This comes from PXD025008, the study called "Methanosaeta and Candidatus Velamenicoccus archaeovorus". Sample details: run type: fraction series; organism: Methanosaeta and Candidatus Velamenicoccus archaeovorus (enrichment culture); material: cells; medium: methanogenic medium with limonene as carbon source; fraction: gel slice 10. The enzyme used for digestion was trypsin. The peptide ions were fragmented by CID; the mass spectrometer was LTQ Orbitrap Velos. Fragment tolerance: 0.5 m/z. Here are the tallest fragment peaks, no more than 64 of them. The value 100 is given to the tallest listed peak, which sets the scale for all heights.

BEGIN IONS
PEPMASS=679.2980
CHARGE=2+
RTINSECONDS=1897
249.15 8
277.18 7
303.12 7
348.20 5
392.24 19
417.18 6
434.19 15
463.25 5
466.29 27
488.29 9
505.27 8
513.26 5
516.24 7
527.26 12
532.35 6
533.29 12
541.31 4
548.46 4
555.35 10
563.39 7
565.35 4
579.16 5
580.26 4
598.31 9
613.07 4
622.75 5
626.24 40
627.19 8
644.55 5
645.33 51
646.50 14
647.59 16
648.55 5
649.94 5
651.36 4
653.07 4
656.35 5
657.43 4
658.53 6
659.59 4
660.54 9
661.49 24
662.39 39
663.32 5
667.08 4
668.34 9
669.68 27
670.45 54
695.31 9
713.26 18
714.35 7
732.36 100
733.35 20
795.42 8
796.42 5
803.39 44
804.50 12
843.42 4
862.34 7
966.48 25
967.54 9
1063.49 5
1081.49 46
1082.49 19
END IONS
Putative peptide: LYDYASPDEER 99%
Mods: none
Molecular formula: C59H84N14O23
Theoretical neutral mass: 1356.5834 Da
Precursor error: -1.4 ppm
Matched peaks: 645.33 (y5) | 732.36 (y6) | 803.39 (y7) | 966.48 (y8) | 1081.49 (y9) | 541.31 (y9^2+) | 277.18 (b2) | 392.24 (b3) | 555.35 (b4) | 626.24 (b5) | 713.26 (b6) | 1063.49 (y9-18) | 695.31 (b6-18) | 249.15 (a2) | 527.26 (a4) | 598.31 (a5) | 670.45 (prec-18^2+) | 627.19 (b5 isotope) | 646.50 (y5 isotope) | 733.35 (y6 isotope) | 804.50 (y7 isotope) | 967.54 (y8 isotope) | 1082.49 (y9 isotope)